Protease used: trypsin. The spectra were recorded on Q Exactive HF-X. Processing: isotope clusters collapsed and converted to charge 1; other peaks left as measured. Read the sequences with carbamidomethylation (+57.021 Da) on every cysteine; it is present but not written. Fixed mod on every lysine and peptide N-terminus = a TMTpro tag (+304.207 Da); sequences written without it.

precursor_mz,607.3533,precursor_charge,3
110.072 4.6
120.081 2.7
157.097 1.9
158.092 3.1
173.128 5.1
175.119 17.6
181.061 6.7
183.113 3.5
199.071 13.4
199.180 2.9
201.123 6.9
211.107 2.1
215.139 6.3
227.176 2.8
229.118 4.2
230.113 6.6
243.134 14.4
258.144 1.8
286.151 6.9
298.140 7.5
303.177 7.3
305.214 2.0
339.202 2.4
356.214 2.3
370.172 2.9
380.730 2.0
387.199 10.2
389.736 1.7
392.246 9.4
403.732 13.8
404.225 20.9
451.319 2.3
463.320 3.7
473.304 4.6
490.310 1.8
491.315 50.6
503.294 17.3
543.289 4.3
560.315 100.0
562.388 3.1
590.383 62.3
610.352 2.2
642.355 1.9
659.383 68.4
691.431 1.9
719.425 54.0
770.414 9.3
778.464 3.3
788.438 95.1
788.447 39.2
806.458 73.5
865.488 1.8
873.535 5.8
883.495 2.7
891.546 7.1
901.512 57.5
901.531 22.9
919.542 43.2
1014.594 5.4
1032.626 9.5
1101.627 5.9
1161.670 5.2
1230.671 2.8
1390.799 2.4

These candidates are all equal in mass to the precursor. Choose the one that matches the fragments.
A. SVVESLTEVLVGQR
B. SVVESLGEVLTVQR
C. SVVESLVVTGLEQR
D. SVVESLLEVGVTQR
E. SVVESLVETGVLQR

D = SVVESLLEVGVTQR.

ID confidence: 0.99
Fragment assignments:
y5	560.315
b5	806.458
y6	659.383
b3	590.383
y8	901.512
b4	719.425
b2	491.315
b6	919.542
b5-H2O	788.447
b6-H2O	901.531
y3	404.225
y1	175.119
y4	503.294
internal LE	243.134
y3-NH3	387.199
b7	1032.626
b1	392.246
y7-H2O	770.414
y2	303.177
a6	891.546
internal SL	201.123
y2-NH3	286.151
internal TQ	230.113
internal LE-CO	215.139
y10	1101.627
y9	1014.594
b8	1161.670
internal SL-CO	173.128
b2-H2O	473.304
y5-NH3	543.289
internal VE	229.118
a2	463.320
internal SL-H2O	183.113
a5	778.464
y1-NH3	158.092
a3	562.388
internal LL-CO	199.180
internal LL	227.176
y11	1230.671
y8-H2O	883.495
internal VE-H2O	211.107
cleaved tag	305.214
internal VG	157.097
y6-NH3	642.355
a4	691.431
internal GVT	258.144